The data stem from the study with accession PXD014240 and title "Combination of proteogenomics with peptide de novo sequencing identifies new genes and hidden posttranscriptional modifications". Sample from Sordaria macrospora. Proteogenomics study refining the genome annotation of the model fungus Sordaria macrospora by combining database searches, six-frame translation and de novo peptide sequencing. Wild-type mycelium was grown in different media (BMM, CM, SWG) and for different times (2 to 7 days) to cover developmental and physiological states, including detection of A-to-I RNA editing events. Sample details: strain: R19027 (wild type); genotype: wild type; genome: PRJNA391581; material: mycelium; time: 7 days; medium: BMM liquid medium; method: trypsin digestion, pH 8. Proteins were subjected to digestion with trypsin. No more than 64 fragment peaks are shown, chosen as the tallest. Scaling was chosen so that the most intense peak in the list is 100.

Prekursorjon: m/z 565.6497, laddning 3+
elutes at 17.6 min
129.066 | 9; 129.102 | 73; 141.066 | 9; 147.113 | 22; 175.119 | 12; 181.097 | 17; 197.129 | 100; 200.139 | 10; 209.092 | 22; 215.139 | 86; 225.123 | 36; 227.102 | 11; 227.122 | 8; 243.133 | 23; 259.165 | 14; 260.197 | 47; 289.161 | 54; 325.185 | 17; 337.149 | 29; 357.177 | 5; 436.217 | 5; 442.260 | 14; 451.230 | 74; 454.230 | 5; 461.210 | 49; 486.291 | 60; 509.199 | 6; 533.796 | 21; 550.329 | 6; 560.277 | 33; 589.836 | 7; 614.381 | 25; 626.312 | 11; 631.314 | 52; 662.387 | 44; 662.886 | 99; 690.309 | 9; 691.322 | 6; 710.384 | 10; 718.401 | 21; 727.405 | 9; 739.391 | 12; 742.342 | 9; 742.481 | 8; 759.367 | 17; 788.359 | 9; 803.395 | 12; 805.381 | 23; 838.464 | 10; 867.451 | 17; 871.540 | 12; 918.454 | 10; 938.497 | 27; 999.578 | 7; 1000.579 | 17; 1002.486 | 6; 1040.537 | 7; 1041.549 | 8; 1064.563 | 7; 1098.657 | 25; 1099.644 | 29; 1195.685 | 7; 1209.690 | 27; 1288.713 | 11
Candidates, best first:
1. ELEPQVEQKKPEIK, very high
Mods: none
Calculated monoisotopic mass: 1693.9251 Da
Backbone bonds with an ion: 9 of 13
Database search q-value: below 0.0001
Measured neutral mass: 1693.927 Da
Assignments:
215.14  a2+
129.10  y1-H2O+
486.29  y4+
260.20  y2+
662.39  y11++
225.12  b2-H2O+
1209.69  y10-NH3+
1098.66  y9+
614.38  y5+
243.13  b2+
147.11  y1+
718.40  y12-NH3++
325.19  internal PQV
1288.71  b11-H2O+
710.38  internal PQVEQK
742.48  y6+
999.58  y8+
357.18  internal QVE
454.23  internal EPQV